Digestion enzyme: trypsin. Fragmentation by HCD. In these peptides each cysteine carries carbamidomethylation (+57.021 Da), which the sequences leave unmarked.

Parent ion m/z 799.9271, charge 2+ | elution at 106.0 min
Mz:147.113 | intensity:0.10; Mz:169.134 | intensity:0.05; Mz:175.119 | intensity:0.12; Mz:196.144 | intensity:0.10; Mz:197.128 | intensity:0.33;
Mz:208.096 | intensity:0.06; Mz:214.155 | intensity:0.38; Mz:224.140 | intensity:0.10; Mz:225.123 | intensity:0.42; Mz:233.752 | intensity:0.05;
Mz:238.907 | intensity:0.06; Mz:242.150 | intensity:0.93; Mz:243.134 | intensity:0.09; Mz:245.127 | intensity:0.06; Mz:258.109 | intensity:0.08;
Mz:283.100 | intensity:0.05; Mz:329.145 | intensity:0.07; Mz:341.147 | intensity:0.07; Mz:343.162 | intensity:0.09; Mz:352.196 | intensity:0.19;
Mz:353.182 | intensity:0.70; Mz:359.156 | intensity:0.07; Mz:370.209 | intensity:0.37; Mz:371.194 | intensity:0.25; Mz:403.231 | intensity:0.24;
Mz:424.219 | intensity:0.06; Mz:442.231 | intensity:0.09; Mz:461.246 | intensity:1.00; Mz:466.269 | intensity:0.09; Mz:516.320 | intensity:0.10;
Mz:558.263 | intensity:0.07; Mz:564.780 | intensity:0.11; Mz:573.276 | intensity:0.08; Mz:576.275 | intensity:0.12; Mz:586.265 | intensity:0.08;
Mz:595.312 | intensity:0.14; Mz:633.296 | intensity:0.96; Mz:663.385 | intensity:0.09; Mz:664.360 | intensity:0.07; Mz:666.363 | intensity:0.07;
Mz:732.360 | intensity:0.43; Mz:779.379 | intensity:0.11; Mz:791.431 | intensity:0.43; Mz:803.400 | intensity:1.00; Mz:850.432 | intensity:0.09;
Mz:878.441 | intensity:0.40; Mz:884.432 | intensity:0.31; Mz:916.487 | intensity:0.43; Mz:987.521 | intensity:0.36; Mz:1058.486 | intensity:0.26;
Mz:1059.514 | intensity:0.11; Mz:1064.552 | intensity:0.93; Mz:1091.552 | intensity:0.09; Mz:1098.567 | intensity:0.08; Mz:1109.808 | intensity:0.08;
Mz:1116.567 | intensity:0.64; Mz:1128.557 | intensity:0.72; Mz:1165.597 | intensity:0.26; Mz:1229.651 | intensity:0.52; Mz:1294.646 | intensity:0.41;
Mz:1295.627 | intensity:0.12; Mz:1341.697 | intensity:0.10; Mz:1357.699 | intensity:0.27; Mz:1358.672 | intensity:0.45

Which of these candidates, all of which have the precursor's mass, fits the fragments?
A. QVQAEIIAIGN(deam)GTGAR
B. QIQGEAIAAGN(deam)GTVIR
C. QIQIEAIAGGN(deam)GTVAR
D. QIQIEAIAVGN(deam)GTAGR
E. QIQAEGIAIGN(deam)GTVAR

Answer: D
Matched b and y ions per candidate: 4 for A, 5 for B, 10 for C, 13 for D and 5 for E.

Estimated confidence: 99%
Fragment matches: y9 = 803.400, y5 = 461.246, y7 = 633.296, b2 = 242.150, b3-NH3 = 353.182, y12 = 1116.567, y13 = 1229.651, y8 = 732.360, y10 = 916.487, b2-NH3 = 225.123, a2 = 214.155, b3 = 370.209, y11 = 987.521, y14 = 1357.699, internal QIE = 371.194, b3-H2O = 352.196, b5-NH3 = 595.312, y6 = 576.275, y1 = 175.119, b2-H2O = 224.140, internal AVGN(deam) = 343.162, internal QIEA = 442.231, internal IE = 243.134, b4-NH3 = 466.269, y12-H2O = 1098.567, internal VGN(deam)G = 329.145, y6-H2O = 558.263